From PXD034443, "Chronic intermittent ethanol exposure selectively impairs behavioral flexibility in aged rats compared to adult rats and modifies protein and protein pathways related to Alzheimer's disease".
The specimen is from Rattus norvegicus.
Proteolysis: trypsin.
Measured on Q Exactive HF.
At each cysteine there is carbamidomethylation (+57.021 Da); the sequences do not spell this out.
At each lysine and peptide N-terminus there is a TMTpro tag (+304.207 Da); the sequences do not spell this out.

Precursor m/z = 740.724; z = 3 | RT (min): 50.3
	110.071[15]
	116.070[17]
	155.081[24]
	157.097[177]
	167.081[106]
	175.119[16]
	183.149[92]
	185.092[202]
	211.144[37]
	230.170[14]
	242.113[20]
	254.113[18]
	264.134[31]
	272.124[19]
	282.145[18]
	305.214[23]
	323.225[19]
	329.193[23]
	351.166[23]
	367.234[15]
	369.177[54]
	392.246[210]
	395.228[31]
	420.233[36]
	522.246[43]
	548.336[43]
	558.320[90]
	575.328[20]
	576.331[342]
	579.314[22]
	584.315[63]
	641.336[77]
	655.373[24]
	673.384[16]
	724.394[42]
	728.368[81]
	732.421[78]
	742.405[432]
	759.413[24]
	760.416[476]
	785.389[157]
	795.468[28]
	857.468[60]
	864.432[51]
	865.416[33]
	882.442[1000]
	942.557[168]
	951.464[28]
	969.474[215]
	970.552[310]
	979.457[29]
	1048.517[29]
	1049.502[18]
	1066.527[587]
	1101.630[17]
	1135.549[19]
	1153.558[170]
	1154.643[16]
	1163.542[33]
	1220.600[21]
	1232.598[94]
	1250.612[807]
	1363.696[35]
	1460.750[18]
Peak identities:
| m/z | ion |
|---|---|
| 175.12 | y1+ +R |
| 329.19 | y3+ +GP |
| 584.32 | y6+ +PSA |
| 641.34 | y7+ +G |
| 728.37 | y8+ +S |
| 785.39 | y9+ +G |
| 882.44 | y10+ +P |
| 969.47 | y11+ +S |
| 1066.53 | y12+ +P |
| 1153.56 | y13+ +S |
| 1250.61 | y14+ +P |
| 1363.70 | y15+ +L |
| 1460.75 | y16+ +P |
| 392.25 | b1+ +S |
| 576.33 | b3+ +PS |
| 673.38 | b4+ +P |
| 760.42 | b5+ +S |
| 857.47 | b6+ +P |
| 970.55 | b7+ +L |
| 1154.64 | b9+ +PS |
| 864.43 | y10-H2O+ |
| 865.42 | y10-NH3+ |
| 951.46 | y11-H2O+ |
| 1048.52 | y12-H2O+ |
| 1049.50 | y12-NH3+ |
| 1135.55 | y13-H2O+ |
| 1232.60 | y14-H2O+ |
| 558.32 | b3-H2O+ |
| 655.37 | b4-H2O+ |
| 742.41 | b5-H2O+ |
| 548.34 | a3+ |
| 732.42 | a5+ |
| 942.56 | a7+ |
| 155.08 | internal-PG |
| 157.10 | internal-PS-CO |
| 167.08 | internal-PS-H2O |
| 183.15 | internal-PL-CO |
| 185.09 | internal-PS |
| 211.14 | internal-PL |
| 242.11 | internal-SPG |
| 254.11 | internal-SPS-H2O |
| 264.13 | internal-PSP-H2O |
| 272.12 | internal-SPS |
| 282.15 | internal-PSP |
| 369.18 | internal-PSPS |
| 395.23 | internal-PSPL |
| 579.31 | internal-PSPSPL |
| 305.21 | tag ion |
Sequence: SPSPSPLPSPSPGSGPSAGPR - almost certain, 99%
Mods: only the fixed ones; Formula: C90[13C]7H155N25[15N]2O32; Calculated monoisotopic mass: 2219.1507 Da; Share of listed intensity explained: 94%; Backbone bonds with an ion: 16 of 20